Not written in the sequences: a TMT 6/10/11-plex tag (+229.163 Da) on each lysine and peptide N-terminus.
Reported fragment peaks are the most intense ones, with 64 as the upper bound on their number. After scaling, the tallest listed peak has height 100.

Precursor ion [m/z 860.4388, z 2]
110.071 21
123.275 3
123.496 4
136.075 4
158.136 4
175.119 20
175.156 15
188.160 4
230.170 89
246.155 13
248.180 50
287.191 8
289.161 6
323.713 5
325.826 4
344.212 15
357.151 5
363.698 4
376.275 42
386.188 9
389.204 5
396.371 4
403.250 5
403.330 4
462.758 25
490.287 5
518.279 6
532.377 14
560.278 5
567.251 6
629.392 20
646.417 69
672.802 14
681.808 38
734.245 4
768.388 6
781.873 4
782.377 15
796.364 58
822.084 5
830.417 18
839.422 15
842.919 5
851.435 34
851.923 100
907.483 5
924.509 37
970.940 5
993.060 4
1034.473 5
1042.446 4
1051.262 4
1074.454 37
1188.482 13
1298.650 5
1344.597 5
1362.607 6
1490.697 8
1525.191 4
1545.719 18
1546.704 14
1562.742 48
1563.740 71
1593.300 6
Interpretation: GGSSYDYN[Deamidated]NRK (0.99)
Precursor mass error: +0.1 ppm
Cleavages seen: 7 of 10
From protein: RNA-binding protein, putative (PF3D7_1110400, Q8IIQ7)
Precursor neutral mass: 1718.863 Da
Stretches of unproven order: Y5-D6, Y7-N8
Labelled peaks: 376.275 [y1]; 532.377 [y2]; 646.417 [y3]; 924.509 [y5]; 462.758 [y5^2]; 287.191 [b1]; 344.212 [b2]; 518.279 [b4]; 796.364 [b6]; 1074.454 [b8]; 1344.597 [b10]; 672.802 [b10^2]; 629.392 [y3-NH3]; 907.483 [y5-NH3]; 403.250 [a3]; 851.435 [p-H2O^2]; 851.923 [p-NH3^2]; 136.075 [Y immonium]; 230.170 [intact tag]

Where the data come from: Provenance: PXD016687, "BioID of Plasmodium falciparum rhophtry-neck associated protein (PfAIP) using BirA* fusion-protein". The sample was taken from Plasmodium falciparum. Conditions of this sample: material: schizont-infected erythrocytes; genotype: PfAIP-2xFKBP-GFP with mCherry-FRB-BirA* ligase; extract: streptavidin enrichment of biotinylated proteins; method: TMT labelling, nanoLC-MS/MS Q Exactive Plus, positive DDA; mixed samples: rapalog-treated and untreated. Proteins were proteolysed with trypsin.